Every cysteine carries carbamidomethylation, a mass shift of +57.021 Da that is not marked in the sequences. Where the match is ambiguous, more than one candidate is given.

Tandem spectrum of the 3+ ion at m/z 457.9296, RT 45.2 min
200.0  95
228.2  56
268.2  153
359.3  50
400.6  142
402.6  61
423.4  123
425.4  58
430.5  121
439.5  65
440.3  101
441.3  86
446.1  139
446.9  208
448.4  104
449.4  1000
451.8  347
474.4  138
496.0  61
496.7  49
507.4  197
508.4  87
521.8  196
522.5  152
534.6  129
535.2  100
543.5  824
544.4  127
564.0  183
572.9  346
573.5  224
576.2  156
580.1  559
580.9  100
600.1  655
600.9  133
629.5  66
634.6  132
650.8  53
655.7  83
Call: NVMEELKKKPR 40%
Precursor neutral mass: 1370.767 Da
Assigned peaks:
mz,ion
580.1,y9++
629.5,y10++
474.4,b4+

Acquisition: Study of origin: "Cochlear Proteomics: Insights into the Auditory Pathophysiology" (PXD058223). Sample: Mus musculus. Protein cleavage by trypsin. Setup: LTQ Orbitrap Velos, CID. Fragment masses are of low resolution, good to about 0.5 m/z.